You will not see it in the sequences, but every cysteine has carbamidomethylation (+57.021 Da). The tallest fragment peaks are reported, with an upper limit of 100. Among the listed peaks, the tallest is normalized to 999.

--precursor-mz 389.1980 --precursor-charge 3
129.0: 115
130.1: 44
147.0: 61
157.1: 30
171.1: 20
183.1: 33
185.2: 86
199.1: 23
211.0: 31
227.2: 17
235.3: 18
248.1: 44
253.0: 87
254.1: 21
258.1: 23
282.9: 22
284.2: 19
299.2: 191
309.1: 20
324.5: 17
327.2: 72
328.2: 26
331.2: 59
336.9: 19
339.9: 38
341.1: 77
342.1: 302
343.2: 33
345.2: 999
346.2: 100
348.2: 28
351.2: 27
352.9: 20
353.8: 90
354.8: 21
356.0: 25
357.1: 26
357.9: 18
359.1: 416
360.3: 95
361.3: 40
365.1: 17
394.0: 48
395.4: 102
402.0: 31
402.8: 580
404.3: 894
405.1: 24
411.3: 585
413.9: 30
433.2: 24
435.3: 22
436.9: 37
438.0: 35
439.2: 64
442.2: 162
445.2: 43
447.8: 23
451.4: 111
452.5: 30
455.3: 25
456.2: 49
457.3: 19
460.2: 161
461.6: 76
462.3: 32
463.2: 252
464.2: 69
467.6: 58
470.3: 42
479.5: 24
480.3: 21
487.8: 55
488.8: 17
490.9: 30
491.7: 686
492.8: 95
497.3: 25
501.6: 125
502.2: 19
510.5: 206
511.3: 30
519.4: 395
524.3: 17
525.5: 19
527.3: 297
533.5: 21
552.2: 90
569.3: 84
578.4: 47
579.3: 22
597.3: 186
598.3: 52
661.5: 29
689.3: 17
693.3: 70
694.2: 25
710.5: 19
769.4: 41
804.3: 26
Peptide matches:
1. KDDPLHDPTK (very high)
Calculated mass: 1164.5775 Da; Error: -4.6 ppm; Intensity explained: 53%; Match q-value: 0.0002
Peak labels: y1-H2O 129.0, y1 147.0, y2 248.1, y5 2+ 299.2, b3-NH3 342.1, y3 345.2, b6 2+ 353.8, b3 359.1, b3 isotope 360.3, y7-H2O 2+ 395.4, y7 2+ 404.3, b7 2+ 411.3, y4-H2O 442.2, b4 456.2, b4 isotope 457.3, y4 460.2, b9 2+ or y9-H2O 2+ 510.5, y9 2+ 519.4, b5 569.3, y5 597.3, y5 isotope 598.3

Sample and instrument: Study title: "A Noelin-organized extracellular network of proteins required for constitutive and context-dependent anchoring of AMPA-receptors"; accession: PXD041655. The study's record names Mus musculus and Rattus norvegicus. Digest: trypsin. The spectra were recorded with CID fragmentation. Expect fragment mass errors of up to 0.5 m/z.